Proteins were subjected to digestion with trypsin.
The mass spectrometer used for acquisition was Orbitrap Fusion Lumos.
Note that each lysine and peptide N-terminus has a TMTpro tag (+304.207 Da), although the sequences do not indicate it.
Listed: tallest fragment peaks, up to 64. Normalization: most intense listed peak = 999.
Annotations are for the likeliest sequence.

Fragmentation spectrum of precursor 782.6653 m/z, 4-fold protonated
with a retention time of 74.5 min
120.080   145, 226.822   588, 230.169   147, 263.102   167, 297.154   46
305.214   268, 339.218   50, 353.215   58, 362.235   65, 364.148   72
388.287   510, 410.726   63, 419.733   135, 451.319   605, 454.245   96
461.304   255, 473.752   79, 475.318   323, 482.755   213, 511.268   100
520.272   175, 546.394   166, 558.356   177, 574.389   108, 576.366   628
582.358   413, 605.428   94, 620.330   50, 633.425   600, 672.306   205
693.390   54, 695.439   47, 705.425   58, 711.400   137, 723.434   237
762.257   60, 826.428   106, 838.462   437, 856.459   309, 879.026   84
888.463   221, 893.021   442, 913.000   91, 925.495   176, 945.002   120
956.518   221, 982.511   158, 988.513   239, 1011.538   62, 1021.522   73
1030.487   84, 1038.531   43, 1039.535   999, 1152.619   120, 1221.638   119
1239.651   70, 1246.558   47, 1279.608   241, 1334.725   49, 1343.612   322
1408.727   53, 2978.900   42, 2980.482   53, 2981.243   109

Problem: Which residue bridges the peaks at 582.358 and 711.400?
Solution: The match is glutamate (E): gap 129.042, residue mass 129.043.

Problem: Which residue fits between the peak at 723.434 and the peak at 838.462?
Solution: Observed 115.028, residue mass 115.027, matched to aspartate (D).

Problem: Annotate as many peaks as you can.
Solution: 451.32 = y1 +K, 582.36 = y2 +M, 711.40 = y3 +E, 826.43 = y4 +D, 1030.49 = y6 +GM(+15.99), 1246.56 = y8 +SE, 1343.61 = y9 +P, 672.31 = y9^2+, 888.46 = y10^2+ +K, 945.00 = y11^2+ +I, 988.51 = y12^2+ +S, 362.24 = b1 +G, 475.32 = b2 +L, 576.37 = b3 +T, 723.43 = b4 +F, 838.46 = b5 +D, 925.50 = b6 +S, 982.51 = b7 +G, 1039.54 = b8 +G, 1152.62 = b9 +I, 1239.65 = b10 +S, 893.02 = b12^2+ +IK, 693.39 = y3-18, 1279.61 = y9-64, 856.46 = y10-64^2+, 913.00 = y11-64^2+, 956.52 = y12-64^2+, 558.36 = b3-18, 705.43 = b4-18, 1021.52 = b8-18, 1221.64 = b10-18, 1334.73 = b11-18, 695.44 = a4, 1011.54 = a8, 263.10 = internal FD, 364.15 = internal TFD, 546.39 = internal IK, 633.43 = internal SIK, 120.08 = Imm-F, 305.21 = whole tag

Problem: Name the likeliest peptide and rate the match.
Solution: GLTFDSGGISIKPSEGM(+15.99)DEMK
Estimated confidence: confident
Not ruled out: -